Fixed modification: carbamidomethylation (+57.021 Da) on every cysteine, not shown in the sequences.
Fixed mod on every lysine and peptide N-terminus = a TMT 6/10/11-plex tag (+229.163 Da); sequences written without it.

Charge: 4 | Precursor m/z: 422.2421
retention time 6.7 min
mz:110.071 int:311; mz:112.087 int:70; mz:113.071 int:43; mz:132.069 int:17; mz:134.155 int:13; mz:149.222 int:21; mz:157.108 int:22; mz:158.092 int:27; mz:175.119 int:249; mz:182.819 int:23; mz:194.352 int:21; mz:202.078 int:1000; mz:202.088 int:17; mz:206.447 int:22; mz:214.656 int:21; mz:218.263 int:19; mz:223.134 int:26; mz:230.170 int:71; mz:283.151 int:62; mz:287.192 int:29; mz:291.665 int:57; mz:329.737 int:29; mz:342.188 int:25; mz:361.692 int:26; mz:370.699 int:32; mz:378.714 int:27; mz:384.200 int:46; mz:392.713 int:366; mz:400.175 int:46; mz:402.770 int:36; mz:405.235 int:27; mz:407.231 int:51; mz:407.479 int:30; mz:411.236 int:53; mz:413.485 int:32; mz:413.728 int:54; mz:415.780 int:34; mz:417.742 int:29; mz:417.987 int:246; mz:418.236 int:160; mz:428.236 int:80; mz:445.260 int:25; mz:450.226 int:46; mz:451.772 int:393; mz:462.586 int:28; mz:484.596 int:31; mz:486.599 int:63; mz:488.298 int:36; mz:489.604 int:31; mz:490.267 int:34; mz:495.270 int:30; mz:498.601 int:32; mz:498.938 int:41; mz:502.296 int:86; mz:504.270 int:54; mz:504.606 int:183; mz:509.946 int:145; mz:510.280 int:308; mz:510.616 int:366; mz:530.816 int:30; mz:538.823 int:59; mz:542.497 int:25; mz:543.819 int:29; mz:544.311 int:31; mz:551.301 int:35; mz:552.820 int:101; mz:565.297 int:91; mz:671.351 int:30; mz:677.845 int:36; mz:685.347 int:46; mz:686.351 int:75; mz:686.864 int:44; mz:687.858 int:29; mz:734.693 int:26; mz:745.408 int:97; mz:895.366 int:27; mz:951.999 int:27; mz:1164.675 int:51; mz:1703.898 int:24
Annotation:
b4++: 451.772
y6++: 392.713
immonium H: 110.071
y1: 175.119
p-NH3++++: 417.987
p-NH3++++ M+1: 418.236
b6++: 552.820
y4-NH3: 565.297
b5++: 502.296
y3-NH3: 428.236
whole tag: 230.170
immonium R-NH3: 112.087
y4-NH3++: 283.151
y4++: 291.665
y7++: 450.226
y6-NH3++: 384.200
b6-NH3++: 544.311
b6-H2O++: 543.819
p-H2O++++: 417.742
b2++: 329.737
y9+++: 462.586
y1-NH3: 158.092
y3++: 223.134
y5++: 342.188
y3: 445.260
y1-H2O: 157.108
Proposed peptides:
1) AKEDTTHNRR - confident, 99%
Theoretical neutral mass: 1684.9375 Da | Mass error: +1.1 ppm | Intensity explained: 42% | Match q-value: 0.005 | Measured neutral mass: 1684.939 Da

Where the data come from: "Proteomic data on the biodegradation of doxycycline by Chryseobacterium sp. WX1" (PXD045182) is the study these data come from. Species: Chryseobacterium sp. P567. Sample details: strain: WX1; material: cells; time: 24 h; medium: doxycycline degradation medium. The digesting enzyme was trypsin. The instrument was Orbitrap Exploris 480, and the fragmentation method was HCD.